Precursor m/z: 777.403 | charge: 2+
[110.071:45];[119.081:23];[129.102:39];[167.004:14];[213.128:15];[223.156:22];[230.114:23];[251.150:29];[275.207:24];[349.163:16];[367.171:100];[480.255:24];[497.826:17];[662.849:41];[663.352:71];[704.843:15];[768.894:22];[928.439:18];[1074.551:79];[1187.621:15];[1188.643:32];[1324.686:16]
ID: TQHIGNQEENKKK, strong
PTMs: none | Backbone bonds with an ion: 4 of 12 | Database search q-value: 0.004 | Observed mass: 1552.791 Da
Peak assignments:
[110.071:45] [imm(H)];[119.081:23] [n/a];[129.102:39] [y1-H2O];[167.004:14] [n/a];[213.128:15] [n/a];[223.156:22] [HI-CO internal];[230.114:23] [b2];[251.150:29] [HI internal];[275.207:24] [y2];[349.163:16] [b3-H2O];[367.171:100] [b3];[480.255:24] [b4];[497.826:17] [n/a];[662.849:41] [y11++];[663.352:71] [n/a];[704.843:15] [n/a];[768.894:22] [prec-NH3++];[928.439:18] [n/a];[1074.551:79] [y9];[1187.621:15] [n/a];[1188.643:32] [n/a];[1324.686:16] [y11]

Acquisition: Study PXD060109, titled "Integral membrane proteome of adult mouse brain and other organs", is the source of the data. Derived from Mus musculus. Experimental condition: genotype: wild type; material: lung; extract: integral membrane fraction (carbonate-extracted); time: adult. The digestion used trypsin.